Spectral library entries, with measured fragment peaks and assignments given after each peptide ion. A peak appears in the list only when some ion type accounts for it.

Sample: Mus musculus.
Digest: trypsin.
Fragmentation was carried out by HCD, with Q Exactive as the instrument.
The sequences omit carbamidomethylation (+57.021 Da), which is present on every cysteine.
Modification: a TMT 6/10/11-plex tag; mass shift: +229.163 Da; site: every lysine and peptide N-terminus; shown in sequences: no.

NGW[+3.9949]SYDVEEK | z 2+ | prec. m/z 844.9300
230.171=1000 [whole tag]
316.219=94 [a1]
344.214=259 [b1]
376.276=415 [y1]
401.235=145 [b2]
487.308=57 [y2-H2O]
505.319=323 [y2]
591.310=248 [b3]
634.362=167 [y3]
650.347=82 [a4]
660.332=46 [b4-H2O]
678.342=99 [b4]
733.430=303 [y4]
813.411=77 [a5]
835.922=38 [parent-H2O²⁺]
836.424=75 [parent-NH3²⁺]
841.406=50 [b5]
848.456=98 [y5]
939.413=62 [b6-NH3]
956.432=424 [b6]
1011.519=55 [y6]
1055.503=59 [b7]
1098.553=44 [y7]
1184.544=57 [b8]
1313.591=44 [b9]
1345.644=48 [y9]
Posterior probability: 0.90

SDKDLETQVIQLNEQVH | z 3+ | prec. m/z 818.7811
101.072=82 [imm. Q]
110.072=791 [imm. H]
156.077=1000 [y1]
226.082=49 [internal NE-H2O]
228.135=71 [internal QV]
230.171=290 [whole tag]
237.135=78 [y2-H2O]
242.150=93 [internal IQ]
244.093=67 [internal NE]
255.145=150 [y2]
366.177=49 [y3-NH3]
372.152=60 [internal NEQ]
432.230=154 [b2]
452.761=499 [b4²⁺]
509.304=94 [b5²⁺]
573.825=224 [b6²⁺]
615.343=93 [b7-H2O²⁺]
624.350=140 [b7²⁺]
679.372=167 [b8-H2O²⁺]
688.378=697 [b8²⁺]
737.912=468 [b9²⁺]
794.454=237 [b10²⁺]
858.484=168 [b11²⁺]
904.514=78 [b4]
Posterior probability: 0.99

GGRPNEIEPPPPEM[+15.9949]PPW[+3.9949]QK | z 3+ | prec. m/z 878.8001
227.103=122 [internal EP]
230.171=775 [whole tag]
376.276=493 [y1]
420.730=434 [b6²⁺]
421.208=74 [internal EPPP]
444.761=413 [y5²⁺]
477.272=200 [b7²⁺]
483.288=143 [b3-NH3]
487.308=233 [y2-NH3]
504.336=295 [y2]
518.263=154 [internal PPPPE]
541.794=602 [b8²⁺]
590.321=1000 [b9²⁺]
638.847=515 [b10²⁺]
677.382=121 [y3-NH3]
687.371=202 [b11²⁺]
694.412=222 [y3]
791.463=240 [y4]
800.422=120 [b13²⁺]
823.429=113 [b6-NH3]
840.455=207 [b6]
888.516=678 [y5]
971.556=213 [y6-CH4SO]
1054.591=257 [a8]
1082.586=453 [b8]
Posterior probability: 0.90

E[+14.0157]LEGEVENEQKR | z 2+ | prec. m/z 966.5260
175.119=240 [y1]
230.170=1000 [whole tag]
345.233=307 [a1]
373.228=663 [b1]
458.317=107 [a2]
486.312=276 [b2]
587.358=68 [a3]
615.355=268 [b3]
659.351=122 [y9²⁺]
660.435=161 [y3]
672.377=82 [b4]
773.425=71 [a5]
801.417=242 [b5]
879.464=95 [b11²⁺]
900.489=42 [b6]
903.521=237 [y5]
957.515=82 [parent-H2O²⁺]
958.013=193 [parent-NH3²⁺]
1029.526=77 [b7]
1032.566=66 [y6]
1131.629=79 [y7]
1143.568=39 [b8]
1272.614=67 [b9]
1273.610=70 [b9 iso1]
1317.693=163 [y9]
1559.824=83 [y11]
Posterior probability: 0.90

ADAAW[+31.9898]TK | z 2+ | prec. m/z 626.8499
230.170=1000 [whole tag]
376.275=287 [y1]
459.276=51 [a3]
477.323=32 [y2]
487.271=223 [b3]
558.308=116 [b4]
695.391=53 [y3]
766.428=99 [y4]
877.429=57 [b6]
Posterior probability: 0.90